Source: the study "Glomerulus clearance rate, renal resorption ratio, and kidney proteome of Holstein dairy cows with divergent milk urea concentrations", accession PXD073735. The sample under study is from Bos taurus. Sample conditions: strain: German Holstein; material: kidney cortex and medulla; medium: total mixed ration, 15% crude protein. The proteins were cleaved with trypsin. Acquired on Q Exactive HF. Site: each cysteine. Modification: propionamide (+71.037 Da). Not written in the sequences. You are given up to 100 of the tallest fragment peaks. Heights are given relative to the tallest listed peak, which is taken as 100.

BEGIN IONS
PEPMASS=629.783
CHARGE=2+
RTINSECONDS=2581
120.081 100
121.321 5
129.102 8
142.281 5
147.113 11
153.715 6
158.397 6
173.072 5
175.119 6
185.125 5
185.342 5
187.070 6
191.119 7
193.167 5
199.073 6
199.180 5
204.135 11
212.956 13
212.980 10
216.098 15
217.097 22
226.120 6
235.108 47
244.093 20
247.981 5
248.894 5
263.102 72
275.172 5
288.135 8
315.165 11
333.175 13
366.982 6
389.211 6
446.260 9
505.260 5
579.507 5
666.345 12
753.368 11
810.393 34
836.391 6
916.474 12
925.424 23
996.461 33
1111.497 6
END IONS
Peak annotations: y1 +K 147.113; y2 +G 204.135; y3 +E 333.175; y4 +L 446.260; y6 +GY 666.345; y7 +S 753.368; y8 +G 810.393; y9 +D 925.424; y10 +A 996.461; y11 +D 1111.497; b2 +FD 263.102; y1-H2O 129.102; y3-H2O 315.165; a2 235.108; internal DA 187.070; internal ADG 244.093; immonium F 120.081
Rank 1: FDADGSGYLEGK - 99%
Mods: none | Elemental formula: C55H79N13O21 | Backbone bonds with an ion: 10 of 11 | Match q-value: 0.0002 | Protein match: Calbindin (CALB1, P04467) | Cleavage: one end was not made by the enzyme